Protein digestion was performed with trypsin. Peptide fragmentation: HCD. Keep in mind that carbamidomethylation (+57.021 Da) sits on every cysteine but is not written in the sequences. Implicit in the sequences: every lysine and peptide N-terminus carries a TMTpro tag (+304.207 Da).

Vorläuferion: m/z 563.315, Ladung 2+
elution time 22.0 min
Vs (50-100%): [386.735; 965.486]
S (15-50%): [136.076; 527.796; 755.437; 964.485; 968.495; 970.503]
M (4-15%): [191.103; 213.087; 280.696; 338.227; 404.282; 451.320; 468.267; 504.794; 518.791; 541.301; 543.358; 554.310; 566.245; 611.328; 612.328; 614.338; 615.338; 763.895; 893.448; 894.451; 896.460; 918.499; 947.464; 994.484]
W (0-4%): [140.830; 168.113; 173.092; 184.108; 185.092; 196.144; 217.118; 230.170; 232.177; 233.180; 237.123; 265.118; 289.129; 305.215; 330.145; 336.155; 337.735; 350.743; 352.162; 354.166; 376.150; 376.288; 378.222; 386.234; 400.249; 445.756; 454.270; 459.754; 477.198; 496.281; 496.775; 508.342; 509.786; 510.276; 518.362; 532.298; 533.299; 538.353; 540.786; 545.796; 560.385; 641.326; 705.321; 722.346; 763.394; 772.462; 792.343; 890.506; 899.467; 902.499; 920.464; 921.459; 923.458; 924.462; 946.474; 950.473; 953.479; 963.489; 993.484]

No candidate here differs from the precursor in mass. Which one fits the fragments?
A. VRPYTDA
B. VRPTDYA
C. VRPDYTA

Pick C, VRPDYTA.

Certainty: 0.90
What each peak is: 136.076 immonium Y, 173.092 y(2)-H2O, 191.103 y(2), 305.215 tag ion, 336.155 y(3)-H2O, 354.166 y(3), 376.150 int(PDY), 376.288 a(1), 378.222 b(4)-NH3^2, 386.735 b(4)^2, 404.282 b(1), 459.754 b(5)-NH3^2, 468.267 b(5)^2, 477.198 int(PDYT), 509.786 b(6)-H2O^2, 510.276 b(6)-NH3^2, 518.791 b(6)^2, 543.358 b(2)-NH3, 554.310 p-H2O^2, 560.385 b(2), 566.245 y(5), 705.321 y(6)-NH3, 722.346 y(6), 755.437 b(4)-NH3, 772.462 b(4), 918.499 b(5)-NH3